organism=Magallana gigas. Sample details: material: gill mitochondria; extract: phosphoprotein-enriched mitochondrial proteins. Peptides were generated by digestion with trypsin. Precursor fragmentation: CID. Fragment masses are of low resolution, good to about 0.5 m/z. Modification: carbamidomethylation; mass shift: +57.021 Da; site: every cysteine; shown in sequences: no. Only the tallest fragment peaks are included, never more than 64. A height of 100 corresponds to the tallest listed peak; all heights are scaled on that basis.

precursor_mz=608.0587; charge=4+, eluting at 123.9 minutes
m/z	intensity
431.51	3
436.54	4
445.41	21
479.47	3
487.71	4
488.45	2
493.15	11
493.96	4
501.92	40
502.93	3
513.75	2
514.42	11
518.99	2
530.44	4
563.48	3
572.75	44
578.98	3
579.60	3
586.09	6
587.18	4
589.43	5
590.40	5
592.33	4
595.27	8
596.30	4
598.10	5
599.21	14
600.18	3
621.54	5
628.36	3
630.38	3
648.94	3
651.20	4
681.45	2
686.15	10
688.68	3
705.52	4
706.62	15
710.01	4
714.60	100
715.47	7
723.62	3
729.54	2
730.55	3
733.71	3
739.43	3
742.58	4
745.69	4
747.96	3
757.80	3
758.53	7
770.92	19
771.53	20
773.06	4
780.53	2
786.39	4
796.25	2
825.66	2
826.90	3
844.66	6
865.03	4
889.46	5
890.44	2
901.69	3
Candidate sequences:
* SRPTGENFLGEATVYFEDIKR - probable, 90%
Formula: C108H165N29O35
Mass error: +1.4 ppm
Measured neutral mass: 2428.206 Da
Peak identities:
686.15,y11++
714.60,y12++
770.92,y13++
628.36,b6+
889.46,b8+
445.41,b8++
501.92,b9++
514.42,y13+++ or y4-NH3+
890.44,b8+ isotope